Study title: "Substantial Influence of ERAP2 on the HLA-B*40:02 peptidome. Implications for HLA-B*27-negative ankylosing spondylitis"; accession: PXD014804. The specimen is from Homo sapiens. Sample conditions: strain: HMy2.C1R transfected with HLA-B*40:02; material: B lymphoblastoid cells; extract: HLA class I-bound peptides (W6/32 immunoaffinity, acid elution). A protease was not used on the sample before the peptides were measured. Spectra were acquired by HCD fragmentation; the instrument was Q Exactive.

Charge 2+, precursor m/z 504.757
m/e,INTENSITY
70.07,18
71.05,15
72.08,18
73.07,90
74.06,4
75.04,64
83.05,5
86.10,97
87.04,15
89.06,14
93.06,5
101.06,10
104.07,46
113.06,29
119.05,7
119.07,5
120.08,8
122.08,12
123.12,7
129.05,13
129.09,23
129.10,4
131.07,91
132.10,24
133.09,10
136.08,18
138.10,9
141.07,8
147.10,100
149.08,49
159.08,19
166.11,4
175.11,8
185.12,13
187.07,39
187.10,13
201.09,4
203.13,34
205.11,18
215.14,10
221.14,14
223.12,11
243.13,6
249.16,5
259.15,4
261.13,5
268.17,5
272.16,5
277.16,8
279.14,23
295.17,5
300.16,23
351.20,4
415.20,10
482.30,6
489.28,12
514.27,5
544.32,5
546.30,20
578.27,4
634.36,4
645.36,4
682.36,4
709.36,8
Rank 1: GELYGPLM[+15.9949]L (99%)
Mods: oxidation on M8
Theoretical neutral mass: 1007.4998 Da
Share of listed intensity explained: 29%
Cleavages seen: 6 of 8
Protein's organism: Homo sapiens
Labelled peaks: 132.10 y(1) | 279.14 y(2) | 489.28 y(4) | 546.30 y(5) | 709.36 y(6) | 187.07 b(2) | 300.16 b(3) | 215.14 y(2)-CH4SO | 482.30 y(5)-CH4SO | 645.36 y(6)-CH4SO | 159.08 a(2) | 272.16 a(3) | 268.17 int GPL | 415.20 int GPLM[+15.9949] | 70.07 P immonium | 86.10 L/I immonium | 136.08 Y immonium